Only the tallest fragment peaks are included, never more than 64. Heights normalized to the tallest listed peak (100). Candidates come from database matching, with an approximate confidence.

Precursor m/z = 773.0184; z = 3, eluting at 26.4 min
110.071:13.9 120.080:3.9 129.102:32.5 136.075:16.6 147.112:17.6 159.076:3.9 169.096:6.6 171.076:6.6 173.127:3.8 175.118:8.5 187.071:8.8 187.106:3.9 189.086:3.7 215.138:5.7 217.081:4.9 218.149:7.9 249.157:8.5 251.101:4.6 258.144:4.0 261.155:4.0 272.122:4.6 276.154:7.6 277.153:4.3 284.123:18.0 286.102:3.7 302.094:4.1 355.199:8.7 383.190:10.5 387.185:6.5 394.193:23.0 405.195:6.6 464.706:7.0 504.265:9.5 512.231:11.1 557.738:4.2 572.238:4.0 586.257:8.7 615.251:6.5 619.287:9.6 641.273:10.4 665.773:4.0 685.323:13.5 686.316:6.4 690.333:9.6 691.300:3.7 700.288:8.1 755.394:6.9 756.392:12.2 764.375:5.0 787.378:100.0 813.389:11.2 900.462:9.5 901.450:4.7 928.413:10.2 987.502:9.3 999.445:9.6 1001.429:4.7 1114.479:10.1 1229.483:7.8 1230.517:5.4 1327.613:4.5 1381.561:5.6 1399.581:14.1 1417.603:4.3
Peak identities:
- 147.112: y1
- 276.154: y2
- 405.195: y3
- 504.265: y4
- 619.287: y5
- 690.333: y6
- 787.378: y7
- 394.193: y7^2+
- 900.462: y8
- 987.502: y9
- 277.153: b2
- 586.257: b5
- 685.323: b6
- 813.389: b7
- 928.413: b8
- 464.706: b8^2+
- 999.445: b9
- 1114.479: b10
- 557.738: b10^2+
- 1229.483: b11
- 615.251: b11^2+
- 665.773: b12^2+
- 1417.603: b13
- 129.102: y1-H2O
- 258.144: y2-H2O
- 387.185: y3-H2O
- 686.316: y13-H2O^2+
- 1399.581: b13-H2O
- 700.288: b13-H2O^2+
- 249.157: a2
- 159.076: DA-CO internal
- 169.096: PA internal
- 171.076: TS-H2O internal
- 187.071: DA internal
- 189.086: TS internal
- 217.081: DT internal
- 284.123: PAD internal
- 302.094: DAD internal
- 383.190: PADV internal
- 512.231: PADVE internal
- 641.273: PADVEE internal
- 110.071: imm. H
- 136.075: imm. Y
Leading candidate: IYGHDVQDADDTSIPADVEEK (confidence 0.99)
Modifications: none | Theoretical neutral mass: 2316.0394 Da | Error: -2.6 ppm | Intensity explained: 81% | Backbone bonds with an ion: 17 of 20 | Precursor neutral mass: 2316.033 Da | Order taken from the database: I1-Y2, G3-D5

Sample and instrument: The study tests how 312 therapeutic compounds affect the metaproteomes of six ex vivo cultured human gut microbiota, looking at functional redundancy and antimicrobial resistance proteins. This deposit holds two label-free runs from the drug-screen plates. The protein sample was treated with trypsin for digestion. Spectra were acquired by HCD fragmentation; the instrument was Orbitrap Exploris 480.